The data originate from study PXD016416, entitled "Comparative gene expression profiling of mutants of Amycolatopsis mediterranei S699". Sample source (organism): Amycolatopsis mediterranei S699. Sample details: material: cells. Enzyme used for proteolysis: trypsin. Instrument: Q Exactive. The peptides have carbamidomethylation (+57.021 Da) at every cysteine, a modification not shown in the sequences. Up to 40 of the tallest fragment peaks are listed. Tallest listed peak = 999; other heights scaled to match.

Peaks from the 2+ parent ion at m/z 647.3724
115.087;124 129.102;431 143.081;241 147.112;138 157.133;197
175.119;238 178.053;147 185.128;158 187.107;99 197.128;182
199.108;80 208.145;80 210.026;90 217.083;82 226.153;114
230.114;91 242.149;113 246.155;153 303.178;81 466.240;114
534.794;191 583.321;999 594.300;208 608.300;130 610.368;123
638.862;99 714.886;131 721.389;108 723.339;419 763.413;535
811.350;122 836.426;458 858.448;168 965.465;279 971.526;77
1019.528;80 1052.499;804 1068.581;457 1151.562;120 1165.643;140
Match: KPPIHLAGFGEK
Assignment confidence: 0.99
Mods: none | Elemental formula: C61H96N16O15 | Monoisotopic mass: 1292.7241 Da | Precursor mass error: +4.7 ppm | Share of listed intensity explained: 36% | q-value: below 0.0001 | Measured neutral mass: 1292.730 Da
Annotated peaks:
| m/z | ion |
|---|---|
| 129.10 | y1-H2O |
| 147.11 | y1 |
| 208.15 | b2-H2O |
| 226.15 | b2 |
| 534.79 | y10++ |
| 583.32 | y11++ |
| 608.30 | y6 |
| 638.86 | precursor-NH3++ |
| 721.39 | y7 |
| 858.45 | y8 |
| 971.53 | y9 |
| 1068.58 | y10 |
| 1165.64 | y11 |
Further peaks fit a co-eluting peptide: AAVSEIEQYQR, charge 2, m/z 647.33; its peaks: b2 143.08, y1 175.12, b3 242.15, y2 303.18, y3 466.24, y4 594.30, y5 723.34, y6 836.43, y7 965.47, y8 1052.50, y9 1151.56